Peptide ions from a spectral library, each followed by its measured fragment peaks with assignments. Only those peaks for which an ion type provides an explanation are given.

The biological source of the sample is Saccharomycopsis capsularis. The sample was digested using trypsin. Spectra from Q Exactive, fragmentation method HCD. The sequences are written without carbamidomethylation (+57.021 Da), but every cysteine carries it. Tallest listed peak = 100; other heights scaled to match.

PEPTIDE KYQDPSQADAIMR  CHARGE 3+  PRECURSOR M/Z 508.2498
[101.071,34] [immonium Q]|[136.075,41] [immonium Y]|[157.097,7] [PS-CO internal]|[157.133,84] [AI-CO internal]
[158.092,17] [y1-NH3]|[159.076,13] [AD-CO internal]|[167.081,9] [PS-H2O internal]|[175.119,73] [y1]
[185.091,9] [PS internal]|[185.128,100] [AI internal]|[187.071,12] [AD internal]|[244.092,6] [QD internal]
[258.108,9] [ADA internal]|[289.131,19] [y2-NH3]|[292.165,7] [b2]|[306.158,28] [y2]
[351.166,9] [b6-H2O 2+]|[393.699,12] [y7-H2O 2+]|[402.212,10] [b3-H2O]|[407.155,8] [YQD internal]
[419.243,28] [y3]|[420.223,14] [b3]|[490.280,63] [y4]|[518.222,11] [b4-NH3]
[535.250,62] [b4]|[605.305,56] [y5]|[676.343,47] [y6]|[701.324,20] [b6-H2O]
[719.331,10] [b6]|[787.375,16] [y7-NH3]|[804.402,12] [y7]|[847.387,8] [b7]
Confidence in the match: confident, 99%

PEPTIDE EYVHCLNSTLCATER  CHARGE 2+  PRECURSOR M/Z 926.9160
[102.055,5] [a1]|[110.071,100] [immonium H]|[136.075,8] [immonium Y]|[175.119,30] [y1]
[237.134,10] [VH internal]|[265.118,16] [a2]|[293.112,24] [b2]|[298.095,15] [HC internal]
[476.242,10] [y4]|[511.226,9] [b4-H2O]|[529.240,14] [b4]|[636.273,14] [y5]
[722.815,8] [y12-NH3 2+]|[731.333,40] [y12 2+]|[749.365,9] [y6]|[780.866,8] [y13 2+]
[850.401,12] [y7]|[917.899,17] [precursor-H2O 2+]|[1051.482,40] [y9]|[1164.564,26] [y10]
[1324.592,41] [y11]|[1461.640,7] [y12]
Confidence in the match: confident, 99%

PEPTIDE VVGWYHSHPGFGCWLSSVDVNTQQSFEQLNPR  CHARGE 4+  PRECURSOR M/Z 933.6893
[101.071,19] [immonium Q]|[110.071,5] [immonium H]|[120.081,30] [immonium F]|[136.076,9] [immonium Y]
[159.091,13] [immonium W]|[171.149,19] [a2]|[175.119,25] [y1]|[187.107,10] [SV internal]
[188.103,5] [NT-CO internal]|[198.086,9] [NT-H2O internal]|[199.144,8] [b2]|[200.139,5] [LN-CO internal]
[207.113,8] [SF-CO internal]|[212.102,6] [NP internal]|[215.102,6] [VD internal]|[216.096,14] [NT internal]
[228.134,6] [LN internal]|[230.112,10] [TQ internal]|[235.107,5] [SF internal]|[240.097,7] [EQ-H2O internal]
[244.107,5] [GW internal]|[249.123,4] [FE-CO internal]|[255.145,9] [y2-NH3]|[257.125,5] [QQ internal]
[258.108,5] [EQ internal]|[272.171,100] [y2]|[277.119,8] [FE internal]|[369.187,6] [y3-NH3]
[386.213,44] [y3]|[389.164,5] [SSVD internal]|[499.298,19] [y4]|[550.775,6] [y9-H2O 2+]
[627.357,23] [y5]|[742.832,9] [b13 2+]|[756.397,26] [y6]|[835.868,11] [b14 2+]
[892.406,14] [b15 2+]|[903.463,21] [y7]|[926.912,4] [b16-H2O 2+]|[935.920,5] [b16 2+]
[966.451,13] [b8]|[970.434,5] [b17-H2O 2+]|[970.936,9] [b17-H2O 2+ M+1]|[990.497,39] [y8]
[1086.490,21] [b19 2+]|[1101.530,6] [y9-NH3]|[1118.557,19] [y9]
Confidence in the match: confident, 99%

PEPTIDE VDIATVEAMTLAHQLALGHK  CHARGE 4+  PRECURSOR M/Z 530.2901
[102.055,62] [immonium E]|[104.053,34] [immonium M]|[110.071,100] [immonium H]|[129.102,29] [y1-H2O]
[130.086,16] [y1-NH3]|[147.113,27] [y1]|[155.081,16] [AT-H2O internal]|[167.092,11] [GH-CO internal]
[173.091,32] [AT internal]|[173.128,40] [TV-CO internal]|[175.090,17] [AM-CO internal]|[183.112,19] [TV-H2O internal]
[185.128,11] [IA internal]|[187.107,21] [a2]|[187.143,31] [TL-CO internal]|[195.087,14] [GH internal]
[201.122,72] [TV internal]|[203.085,11] [AM internal]|[209.102,23] [AH internal]|[215.102,23] [b2]
[215.138,13] [TL internal]|[229.117,34] [DI internal]|[266.160,17] [y2-H2O]|[268.165,19] [IAT-H2O internal]
[284.172,12] [y2]|[286.174,13] [IAT internal]|[304.131,12] [AMT internal]|[328.185,14] [b3]
[341.193,29] [y3]|[401.199,17] [DIAT internal]|[452.260,37] [y8 2+]|[454.274,22] [y4]
[482.256,37] [b5-H2O]|[487.779,28] [y9 2+]|[525.311,18] [y5]|[544.317,27] [y10 2+]
[581.331,14] [b6-H2O]|[594.843,47] [y11 2+]|[638.394,17] [y6]|[651.355,17] [y12-H2O 2+]
[660.362,44] [y12 2+]|[686.879,15] [y13-H2O 2+]|[695.877,24] [y13 2+]|[749.426,15] [y7-NH3]
[751.895,18] [y14-NH3 2+]|[760.399,13] [y14 2+]|[766.451,26] [y7]|[903.508,35] [y8]
[974.539,21] [y9]
Confidence in the match: confident, 99%

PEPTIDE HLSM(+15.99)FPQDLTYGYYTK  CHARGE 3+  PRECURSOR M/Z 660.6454
[101.071,7] [immonium Q]|[110.071,68] [immonium H]|[120.080,60] [immonium F]|[129.102,29] [y1-H2O]
[130.086,19] [y1-NH3]|[136.075,100] [immonium Y]|[147.112,30] [y1]|[193.097,7] [YG-CO internal]
[198.123,5] [PQ-CO internal]|[201.122,17] [LS internal]|[215.138,4] [LT internal]|[221.091,7] [YG internal]
[223.154,27] [a2]|[226.118,36] [PQ internal]|[229.117,6] [DL internal]|[230.149,7] [y2-H2O]
[235.073,7] [SM(+15.99) internal]|[237.122,24] [TY-CO internal]|[243.110,4] [b4 2+]|[244.091,5] [QD internal]
[247.107,4] [TY-H2O internal]|[248.160,32] [y2]|[251.149,52] [b2]|[265.116,15] [TY internal]
[320.170,8] [b3-H2O]|[322.139,6] [TYG internal]|[338.181,12] [b3]|[341.144,68] [PQD internal]
[365.173,5] [b6 2+]|[382.140,5] [SM(+15.99)F internal]|[384.154,14] [YGY internal]|[411.222,28] [y3]
[467.200,8] [b4-H2O]|[485.215,40] [b4]|[488.210,5] [FPQD internal]|[568.286,15] [b5-CH4SO]
[574.282,8] [y4]|[604.287,29] [a5]|[614.273,7] [b5-H2O]|[631.307,33] [y5]
[632.284,92] [b5]|[666.306,5] [b11-H2O 2+]|[794.369,31] [y6]|[857.388,8] [b7]
[895.414,32] [y7]|[908.416,6] [b8-CH4SO]|[972.419,14] [b8]|[1008.493,9] [y8]
Confidence in the match: confident, 99%

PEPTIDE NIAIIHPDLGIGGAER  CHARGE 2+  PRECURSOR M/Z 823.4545
[110.071,38] [immonium H]|[175.119,15] [y1]|[185.128,6] [IA internal]|[200.139,36] [a2]
[211.107,5] [b2-NH3]|[223.156,5] [IH-CO internal]|[228.133,69] [b2]|[235.118,6] [HP internal]
[251.150,9] [IH internal]|[271.177,7] [a3]|[282.145,4] [b3-NH3]|[298.212,5] [IAI internal]
[299.170,100] [b3]|[384.257,4] [a4]|[412.253,46] [b4]|[489.239,5] [y5]
[492.758,5] [y10 2+]|[508.312,4] [b5-NH3]|[525.336,9] [b5]|[552.279,13] [y11-H2O 2+]
[561.284,11] [y11 2+]|[634.397,8] [a6]|[662.393,9] [b6]|[674.373,5] [y13 2+]
[709.885,4] [y14 2+]|[772.425,33] [y8]|[887.450,7] [y9]|[984.505,84] [y10]
[1121.568,36] [y11]|[1234.645,13] [y12]
Confidence in the match: confident, 99%